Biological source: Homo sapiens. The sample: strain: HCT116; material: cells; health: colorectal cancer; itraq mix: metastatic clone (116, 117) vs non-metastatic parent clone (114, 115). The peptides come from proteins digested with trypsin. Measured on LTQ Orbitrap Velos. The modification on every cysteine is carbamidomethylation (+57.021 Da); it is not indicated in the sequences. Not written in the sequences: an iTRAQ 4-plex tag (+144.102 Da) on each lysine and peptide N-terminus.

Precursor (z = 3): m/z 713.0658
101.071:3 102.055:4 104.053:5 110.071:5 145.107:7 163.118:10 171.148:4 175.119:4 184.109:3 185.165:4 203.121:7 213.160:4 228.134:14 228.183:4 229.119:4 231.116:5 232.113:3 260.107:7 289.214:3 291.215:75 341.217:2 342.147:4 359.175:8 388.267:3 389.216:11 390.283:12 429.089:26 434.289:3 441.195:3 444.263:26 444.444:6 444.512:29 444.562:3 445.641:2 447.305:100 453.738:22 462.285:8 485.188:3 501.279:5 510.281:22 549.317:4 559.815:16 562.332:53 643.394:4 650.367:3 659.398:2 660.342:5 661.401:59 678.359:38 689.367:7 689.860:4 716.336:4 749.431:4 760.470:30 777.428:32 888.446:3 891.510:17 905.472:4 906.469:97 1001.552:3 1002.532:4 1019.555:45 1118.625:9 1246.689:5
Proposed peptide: LGFSEVELVQMVVDGVK, high, 99%
Modifications: only the fixed ones
Chemical formula: C91[13C]6H161N21[15N]2O28S
Theoretical neutral mass: 2136.1744 Da
Cleavages seen: 14 of 16
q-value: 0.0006
Species: Homo sapiens
Precursor neutral mass: 2136.176 Da
Peaks accounted for: {"291.215": "y1", "390.283": "y2", "447.305": "y3", "562.332": "y4", "661.401": "y5", "760.470": "y6", "891.510": "y7", "462.285": "b3", "549.317": "b4", "678.359": "b5", "777.428": "b6", "906.469": "b7", "1019.555": "b8", "1118.625": "b9", "1246.689": "b10", "643.394": "y5-H2O", "501.279": "y8-H2O^2", "660.342": "b5-H2O", "1001.552": "b8-H2O", "434.289": "a3", "650.367": "a5", "749.431": "a6", "185.165": "int. LV-CO", "203.121": "int. MV-CO", "213.160": "int. LV", "228.134": "int. VQ", "229.119": "int. EV", "231.116": "int. MV", "232.113": "int. QM-CO", "260.107": "int. QM", "341.217": "int. LVQ", "359.175": "int. VQM", "101.071": "Imm-Q", "102.055": "Imm-E", "104.053": "Imm-M"}